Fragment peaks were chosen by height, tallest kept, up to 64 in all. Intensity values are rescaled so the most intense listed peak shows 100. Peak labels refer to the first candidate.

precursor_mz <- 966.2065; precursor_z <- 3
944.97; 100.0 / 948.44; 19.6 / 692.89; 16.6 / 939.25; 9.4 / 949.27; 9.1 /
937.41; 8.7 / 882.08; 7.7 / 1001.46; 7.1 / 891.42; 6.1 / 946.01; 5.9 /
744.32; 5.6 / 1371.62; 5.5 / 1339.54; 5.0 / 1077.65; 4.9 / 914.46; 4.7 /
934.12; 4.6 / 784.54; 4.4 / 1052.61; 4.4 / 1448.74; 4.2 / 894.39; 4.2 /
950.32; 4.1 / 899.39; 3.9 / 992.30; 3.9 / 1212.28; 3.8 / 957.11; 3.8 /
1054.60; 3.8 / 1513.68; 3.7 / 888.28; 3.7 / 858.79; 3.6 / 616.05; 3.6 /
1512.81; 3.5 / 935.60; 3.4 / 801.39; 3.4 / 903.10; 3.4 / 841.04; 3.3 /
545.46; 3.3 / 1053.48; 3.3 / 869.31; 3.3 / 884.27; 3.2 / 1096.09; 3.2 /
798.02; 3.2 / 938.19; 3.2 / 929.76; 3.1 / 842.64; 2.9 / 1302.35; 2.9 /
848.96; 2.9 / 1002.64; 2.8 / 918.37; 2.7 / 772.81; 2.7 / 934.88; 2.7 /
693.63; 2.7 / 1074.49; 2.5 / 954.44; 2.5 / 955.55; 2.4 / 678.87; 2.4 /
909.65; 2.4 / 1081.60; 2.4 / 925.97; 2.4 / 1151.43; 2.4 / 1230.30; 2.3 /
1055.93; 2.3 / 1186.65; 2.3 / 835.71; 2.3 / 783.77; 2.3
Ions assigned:
- 1001.46: y8
- 1512.81: y13
- 935.60: y14 2+
- 1212.28: y20 2+
- 744.32: b5
- 801.39: b6
- 692.89: b9 2+
- 798.02: b11 2+
- 948.44: b14 2+
- 1002.64: y8 M+1
- 1513.68: y13 M+1
First choice: (+229.16)-MLAAQGLIK(+229.16)PISVN(+0.98)SSQM(+15.99)IYTR, 90% / (+229.16)-MLAAQGLIK(+229.16)PISVNSSQ(+0.98)M(+15.99)IYTR, 5%
Too few site-determining ions to place the modification firmly.
Modified residues: a TMT 6/10/11-plex tag on the N-terminus, a TMT 6/10/11-plex tag on K9, deamidation on N14 and oxidation on M18; Calculated mass: 2895.5968 Da; Mass error: +0.3 ppm; Cleavages seen: 7 of 21; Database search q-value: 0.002; Measured neutral mass: 2895.598 Da; Residues whose order the peaks leave open: M1-L2, A3-Q5, P10-I11, S12-N14, S15-R22

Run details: Sample species: Paratrimastix pyriformis. Digestion was done with trypsin. Acquisition details: instrument Orbitrap Fusion, fragmentation CID. The fragment scans are low resolution (about ±0.5 m/z).